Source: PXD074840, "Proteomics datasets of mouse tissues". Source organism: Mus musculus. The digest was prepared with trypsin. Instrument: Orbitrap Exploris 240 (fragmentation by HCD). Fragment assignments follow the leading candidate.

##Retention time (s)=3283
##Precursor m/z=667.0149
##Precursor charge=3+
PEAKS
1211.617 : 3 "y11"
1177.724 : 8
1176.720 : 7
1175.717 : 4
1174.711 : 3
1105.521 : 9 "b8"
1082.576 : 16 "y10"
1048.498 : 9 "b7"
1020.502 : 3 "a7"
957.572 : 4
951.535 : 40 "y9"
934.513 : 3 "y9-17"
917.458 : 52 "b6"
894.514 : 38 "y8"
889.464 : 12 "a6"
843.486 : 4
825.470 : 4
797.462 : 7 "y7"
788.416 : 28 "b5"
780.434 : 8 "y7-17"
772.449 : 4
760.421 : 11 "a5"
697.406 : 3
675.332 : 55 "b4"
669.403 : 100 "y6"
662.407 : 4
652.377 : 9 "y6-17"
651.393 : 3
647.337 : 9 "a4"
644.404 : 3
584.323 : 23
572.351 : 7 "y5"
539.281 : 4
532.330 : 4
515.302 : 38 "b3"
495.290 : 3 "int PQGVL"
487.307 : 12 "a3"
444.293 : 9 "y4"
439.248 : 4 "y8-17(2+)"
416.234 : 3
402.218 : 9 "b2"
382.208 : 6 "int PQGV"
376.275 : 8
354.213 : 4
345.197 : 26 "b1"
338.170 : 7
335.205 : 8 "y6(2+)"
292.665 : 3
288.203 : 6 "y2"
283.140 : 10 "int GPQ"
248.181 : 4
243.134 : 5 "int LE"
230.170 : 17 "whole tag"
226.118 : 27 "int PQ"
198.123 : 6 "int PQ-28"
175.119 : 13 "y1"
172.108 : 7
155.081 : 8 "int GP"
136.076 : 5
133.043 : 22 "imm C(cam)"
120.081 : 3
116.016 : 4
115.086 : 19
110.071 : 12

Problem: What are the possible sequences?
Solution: [+229.1629]-N[+0.9840]GIC[+57.0215]LEMGPQPQGVLR, 99%

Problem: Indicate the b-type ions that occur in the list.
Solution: b1, b2, b3, b4, b5, b6, b7 and b8.

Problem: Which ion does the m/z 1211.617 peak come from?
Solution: At m/z 1211.617: y11, corresponding to the last 11 residues (EMGPQPQGVLR), charge 1+.

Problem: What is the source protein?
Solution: N-acyl-aromatic-L-amino acid amidohydrolase (carboxylate-forming) (Acy3, Q91XE4), residues 172 to 187.